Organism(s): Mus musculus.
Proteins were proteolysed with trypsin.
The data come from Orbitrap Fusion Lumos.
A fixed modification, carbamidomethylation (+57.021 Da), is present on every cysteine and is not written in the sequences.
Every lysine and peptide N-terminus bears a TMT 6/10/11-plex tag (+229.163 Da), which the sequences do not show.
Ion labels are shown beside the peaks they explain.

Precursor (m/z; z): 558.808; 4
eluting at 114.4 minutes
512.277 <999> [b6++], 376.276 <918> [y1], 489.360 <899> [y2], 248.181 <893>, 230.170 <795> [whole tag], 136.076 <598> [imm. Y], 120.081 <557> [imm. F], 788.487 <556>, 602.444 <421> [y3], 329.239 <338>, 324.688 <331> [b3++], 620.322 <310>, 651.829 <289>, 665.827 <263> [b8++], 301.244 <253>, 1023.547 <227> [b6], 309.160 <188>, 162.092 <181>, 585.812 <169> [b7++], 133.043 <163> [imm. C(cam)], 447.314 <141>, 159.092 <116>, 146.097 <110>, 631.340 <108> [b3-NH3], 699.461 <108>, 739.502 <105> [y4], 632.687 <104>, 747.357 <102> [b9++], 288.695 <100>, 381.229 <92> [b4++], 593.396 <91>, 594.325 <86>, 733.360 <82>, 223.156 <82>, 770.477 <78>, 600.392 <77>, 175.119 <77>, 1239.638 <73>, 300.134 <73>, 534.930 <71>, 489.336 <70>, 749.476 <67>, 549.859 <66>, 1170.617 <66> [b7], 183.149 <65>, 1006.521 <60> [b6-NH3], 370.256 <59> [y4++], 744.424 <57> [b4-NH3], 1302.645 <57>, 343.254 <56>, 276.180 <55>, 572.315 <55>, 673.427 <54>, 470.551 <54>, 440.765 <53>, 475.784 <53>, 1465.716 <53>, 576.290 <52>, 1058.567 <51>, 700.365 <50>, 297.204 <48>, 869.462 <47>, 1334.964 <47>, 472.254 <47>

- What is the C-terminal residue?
  Lysine (K).

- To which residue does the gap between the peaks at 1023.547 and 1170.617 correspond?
  The difference is 147.070, which corresponds to phenylalanine (F), residue mass 147.068.

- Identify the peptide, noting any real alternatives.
  RFDLFDFCYHLLK (prob. 99%)

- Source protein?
  Cytoplasmic FMR1-interacting protein 2 (Cyfip2, Q5SQX6), residues 1172 to 1184.

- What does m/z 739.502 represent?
  What appears at m/z 739.502 is y4, namely the last 4 residues (HLLK), charge 1+.

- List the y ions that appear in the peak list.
  y1, y2, y3 and y4.